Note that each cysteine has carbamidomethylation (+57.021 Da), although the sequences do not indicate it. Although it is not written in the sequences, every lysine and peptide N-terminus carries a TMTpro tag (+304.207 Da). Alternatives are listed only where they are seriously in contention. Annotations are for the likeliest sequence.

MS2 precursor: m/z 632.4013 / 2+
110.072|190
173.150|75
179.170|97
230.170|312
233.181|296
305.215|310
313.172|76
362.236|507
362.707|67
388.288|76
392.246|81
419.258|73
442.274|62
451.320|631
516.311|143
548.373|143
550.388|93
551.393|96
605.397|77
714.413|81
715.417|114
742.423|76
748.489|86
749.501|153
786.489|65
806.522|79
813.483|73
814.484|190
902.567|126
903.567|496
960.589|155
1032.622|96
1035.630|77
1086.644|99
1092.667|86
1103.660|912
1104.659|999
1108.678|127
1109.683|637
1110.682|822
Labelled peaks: {"305.215": "whole tag", "362.236": "b1", "451.320": "y1", "516.311": "b3", "550.388": "y2", "714.413": "b5", "748.489": "y4", "813.483": "b6", "902.567": "y6"}
Ranking:
1) GPGPTVK - 90%
Chemical formula: C45[13C]14H100N10[15N]4O15 | Theoretical neutral mass: 1262.7844 Da | Precursor mass error: +2.9 ppm | Bonds covered: 4 of 6 | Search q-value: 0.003 | Protein's organism: Homo sapiens | Observed mass: 1262.788 Da | Residues the ladder does not order: P2-G3, P4-T5

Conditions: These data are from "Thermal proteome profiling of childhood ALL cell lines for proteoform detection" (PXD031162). This sample is of Homo sapiens origin. Thermal proteome profiling of 20 childhood B cell precursor acute lymphoblastic leukemia cell lines was used to detect functional proteoform groups from peptide melting curves and to link proteoform thermal stability to drug sensitivity. Each TMTpro 16-plex set combines eight heating temperatures (41–63 °C) of two cell lines and was deeply fractionated by HiRIEF before LC-MS/MS. The peptides come from proteins digested with trypsin. Data were collected with HCD fragmentation on Q Exactive HF.